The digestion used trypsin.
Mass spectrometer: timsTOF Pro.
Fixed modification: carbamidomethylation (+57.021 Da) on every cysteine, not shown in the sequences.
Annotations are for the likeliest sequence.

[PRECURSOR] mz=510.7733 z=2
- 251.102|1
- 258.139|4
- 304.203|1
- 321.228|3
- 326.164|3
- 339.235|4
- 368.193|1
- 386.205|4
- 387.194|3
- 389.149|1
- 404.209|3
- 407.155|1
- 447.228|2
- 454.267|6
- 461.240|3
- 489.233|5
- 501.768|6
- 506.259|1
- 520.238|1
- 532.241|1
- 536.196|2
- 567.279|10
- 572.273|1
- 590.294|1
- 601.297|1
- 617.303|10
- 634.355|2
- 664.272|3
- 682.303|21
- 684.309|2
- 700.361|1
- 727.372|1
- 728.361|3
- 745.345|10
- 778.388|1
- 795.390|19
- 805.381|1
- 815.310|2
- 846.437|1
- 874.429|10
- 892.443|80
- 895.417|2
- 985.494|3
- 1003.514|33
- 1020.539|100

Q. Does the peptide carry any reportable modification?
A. No, nothing to report.

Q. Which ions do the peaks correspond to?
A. 404.209: y3 | 567.279: y4 | 682.303: y5 | 795.390: y6 | 892.443: y7 | 339.235: b3 | 454.267: b4 | 874.429: b7 | 386.205: y3-H2O | 321.228: b3-H2O | 727.372: b6-H2O | 728.361: b6-NH3 | 846.437: a7 | 501.768: precursor-H2O++ | 1020.539: precursor | 407.155: int. DYQ | 489.233: int. PIDY | 520.238: int. IDYQ | 536.196: int. DYQE

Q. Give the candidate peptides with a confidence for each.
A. KPIDYQEK (near certain, 99%)